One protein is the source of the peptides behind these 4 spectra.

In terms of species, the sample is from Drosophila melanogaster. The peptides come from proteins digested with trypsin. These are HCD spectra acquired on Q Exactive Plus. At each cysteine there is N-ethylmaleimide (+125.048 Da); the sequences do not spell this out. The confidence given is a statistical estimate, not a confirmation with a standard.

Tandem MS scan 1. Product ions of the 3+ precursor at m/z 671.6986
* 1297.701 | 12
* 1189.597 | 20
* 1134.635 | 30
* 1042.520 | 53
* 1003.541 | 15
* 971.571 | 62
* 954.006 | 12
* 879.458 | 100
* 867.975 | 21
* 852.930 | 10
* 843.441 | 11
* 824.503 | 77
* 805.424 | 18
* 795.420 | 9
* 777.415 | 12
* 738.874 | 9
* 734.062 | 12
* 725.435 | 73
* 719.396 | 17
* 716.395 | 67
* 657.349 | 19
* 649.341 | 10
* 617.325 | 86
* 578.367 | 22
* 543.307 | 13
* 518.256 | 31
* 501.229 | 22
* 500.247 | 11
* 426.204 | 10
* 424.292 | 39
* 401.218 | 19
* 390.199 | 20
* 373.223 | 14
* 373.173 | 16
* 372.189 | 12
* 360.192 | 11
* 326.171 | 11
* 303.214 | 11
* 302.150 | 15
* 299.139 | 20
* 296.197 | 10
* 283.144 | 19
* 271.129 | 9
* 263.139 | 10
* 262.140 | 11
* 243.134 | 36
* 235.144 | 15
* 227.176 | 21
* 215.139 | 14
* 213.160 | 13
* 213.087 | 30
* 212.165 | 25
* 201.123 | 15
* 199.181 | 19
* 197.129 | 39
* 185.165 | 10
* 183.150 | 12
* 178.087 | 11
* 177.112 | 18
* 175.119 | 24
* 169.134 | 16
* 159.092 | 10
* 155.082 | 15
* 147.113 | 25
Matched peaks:
y1 +K 147.113
y2 +D 262.140
y3 +Q 390.199
y4 +Q 518.256
y5 +V 617.325
y6 +V 716.395
y7 +Y 879.458
y8 +Y 1042.520
y9 +F 1189.597
b4 424.292
b6 +PG 578.367
b7 +F 725.435
b8 +V 824.503
b9 +F 971.571
b10 +Y 1134.635
b11 +Y 1297.701
y3-H2O 372.189
y3-NH3 373.173
y4-H2O 500.247
y4-NH3 501.229
b15-NH3^2 867.975
internal PG 155.082
internal PV-CO 169.134
internal PV 197.129
internal YV-CO 235.144
internal YV 263.139
internal PVV 296.197
internal PGF 302.150
internal VPGF 401.218
internal YYV 426.204
Best candidate: KPVVPGFVFYYVVQQDK
Estimated confidence: firm, 99%

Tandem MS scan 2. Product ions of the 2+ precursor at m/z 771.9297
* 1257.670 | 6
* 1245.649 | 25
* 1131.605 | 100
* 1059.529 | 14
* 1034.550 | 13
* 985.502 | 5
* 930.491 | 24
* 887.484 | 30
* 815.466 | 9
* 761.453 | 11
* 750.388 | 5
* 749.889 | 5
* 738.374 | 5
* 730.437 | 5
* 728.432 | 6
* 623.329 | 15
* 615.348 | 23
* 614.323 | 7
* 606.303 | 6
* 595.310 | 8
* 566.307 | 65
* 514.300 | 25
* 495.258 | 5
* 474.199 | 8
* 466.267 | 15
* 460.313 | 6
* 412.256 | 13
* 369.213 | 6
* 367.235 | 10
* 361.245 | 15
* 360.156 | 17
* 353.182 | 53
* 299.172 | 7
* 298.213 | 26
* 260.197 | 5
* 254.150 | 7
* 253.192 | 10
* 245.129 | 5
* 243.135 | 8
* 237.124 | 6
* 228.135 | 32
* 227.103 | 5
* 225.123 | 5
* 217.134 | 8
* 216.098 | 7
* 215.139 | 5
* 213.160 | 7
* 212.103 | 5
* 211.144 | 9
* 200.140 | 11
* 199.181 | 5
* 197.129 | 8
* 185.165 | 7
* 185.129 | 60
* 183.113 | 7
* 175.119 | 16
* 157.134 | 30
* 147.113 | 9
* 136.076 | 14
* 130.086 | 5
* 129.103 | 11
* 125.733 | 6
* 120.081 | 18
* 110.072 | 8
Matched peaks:
y1 +K 147.113
y2 +I 260.197
y3 +T 361.245
y4 +V 460.313
y8 887.484
y9 +F 1034.550
y10 +P 1131.605
y10^2 566.307
y11 +N 1245.649
y11^2 623.329
b2 +AL 185.129
b3 +I 298.213
b4 +N 412.256
y1-H2O 129.103
y1-NH3 130.086
y11-H2O^2 614.323
a2 157.134
internal TI-H2O 197.129
internal IN-CO 200.140
internal NP 212.103
internal TI 215.139
internal SQ 216.098
internal PF-CO 217.134
internal IN 228.135
internal PF 245.129
internal PFD 360.156
internal NPFD 474.199
imm F 120.081
Best candidate: ALINPFDPSQVTIK
Estimated confidence: firm, 99%

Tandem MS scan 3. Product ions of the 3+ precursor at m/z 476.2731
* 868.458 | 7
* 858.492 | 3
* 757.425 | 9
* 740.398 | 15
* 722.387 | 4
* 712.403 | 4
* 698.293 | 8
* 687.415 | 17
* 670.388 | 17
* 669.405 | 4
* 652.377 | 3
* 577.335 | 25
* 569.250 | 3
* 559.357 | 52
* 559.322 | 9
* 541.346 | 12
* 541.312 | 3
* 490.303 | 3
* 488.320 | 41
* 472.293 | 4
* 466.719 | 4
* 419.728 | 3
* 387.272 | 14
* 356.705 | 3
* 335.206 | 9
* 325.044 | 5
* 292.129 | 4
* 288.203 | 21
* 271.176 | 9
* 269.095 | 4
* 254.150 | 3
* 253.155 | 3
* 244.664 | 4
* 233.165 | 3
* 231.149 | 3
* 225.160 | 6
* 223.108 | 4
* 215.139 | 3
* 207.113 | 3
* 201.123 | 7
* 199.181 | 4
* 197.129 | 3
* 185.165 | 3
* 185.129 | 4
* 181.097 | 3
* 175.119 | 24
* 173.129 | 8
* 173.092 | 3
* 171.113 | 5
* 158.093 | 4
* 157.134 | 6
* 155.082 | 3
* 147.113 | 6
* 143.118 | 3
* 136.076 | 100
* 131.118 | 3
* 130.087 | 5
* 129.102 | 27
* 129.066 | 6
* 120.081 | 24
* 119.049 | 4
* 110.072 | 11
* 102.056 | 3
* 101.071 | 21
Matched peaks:
y1 +R 175.119
y2 +L 288.203
y3 +V 387.272
y4 +T 488.320
y4^2 244.664
y5 +A 559.357
y6 +Q 687.415
b4 490.303
b5 +S 577.335
b6 +Y 740.398
b7 +Q 868.458
y1-NH3 158.093
y2-NH3 271.176
y5-H2O 541.346
y6-H2O 669.405
y6-NH3 670.388
y6-H2O^2 335.206
b2-NH3 225.160
b4-H2O 472.293
b5-H2O 559.322
b6-H2O 722.387
a6 712.403
internal AT-H2O 155.082
internal AT 173.092
internal TV-CO 173.129
internal TV 201.123
internal YQ 292.129
imm Q 101.071
imm F 120.081
imm Y 136.076
Best candidate: KLFTSYQATVLR
Estimated confidence: firm, 99%

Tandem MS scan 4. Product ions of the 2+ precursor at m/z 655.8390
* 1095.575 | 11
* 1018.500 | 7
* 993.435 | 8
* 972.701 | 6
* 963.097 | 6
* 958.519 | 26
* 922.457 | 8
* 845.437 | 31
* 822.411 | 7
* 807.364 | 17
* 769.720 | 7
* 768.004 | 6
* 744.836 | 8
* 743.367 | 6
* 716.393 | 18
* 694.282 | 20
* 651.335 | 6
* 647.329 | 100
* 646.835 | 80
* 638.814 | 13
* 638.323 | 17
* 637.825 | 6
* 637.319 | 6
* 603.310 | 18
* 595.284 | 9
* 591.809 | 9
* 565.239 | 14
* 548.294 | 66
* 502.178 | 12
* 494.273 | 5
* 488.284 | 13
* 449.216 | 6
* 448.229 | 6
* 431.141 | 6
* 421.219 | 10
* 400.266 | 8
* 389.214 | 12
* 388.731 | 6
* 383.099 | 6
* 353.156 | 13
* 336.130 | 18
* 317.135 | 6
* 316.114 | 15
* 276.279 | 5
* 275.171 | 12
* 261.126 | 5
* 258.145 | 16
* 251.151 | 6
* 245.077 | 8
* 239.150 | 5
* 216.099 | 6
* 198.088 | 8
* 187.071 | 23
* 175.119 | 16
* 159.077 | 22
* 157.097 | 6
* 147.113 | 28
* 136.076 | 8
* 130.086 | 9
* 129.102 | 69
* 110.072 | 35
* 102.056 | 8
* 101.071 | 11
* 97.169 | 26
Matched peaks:
y1 +K 147.113
y2 +Q 275.171
y3 +N 389.214
y4 +V 488.284
y5 +D 603.310
y6 +I 716.393
y7 +E 845.437
y8 +L 958.519
y9 +H 1095.575
y9^2 548.294
y10^2 +S 591.809
b2 +QS 216.099
b3 +H 353.156
b5 +LE 595.284
b8 +IDV 922.457
y1-H2O 129.102
y1-NH3 130.086
y2-NH3 258.145
b2-H2O 198.088
b3-NH3 336.130
b4-H2O 448.229
b4-NH3 449.216
b9-H2O 1018.500
a1 101.071
precursor-H2O^2 646.835
precursor-NH3^2 647.329
internal HL 251.151
imm E 102.056
imm H 110.072
Best candidate: QSHLEIDVNQK
Estimated confidence: firm, 99%

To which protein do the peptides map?
GATOR complex protein Iml1 (Iml1, Q9W0E3).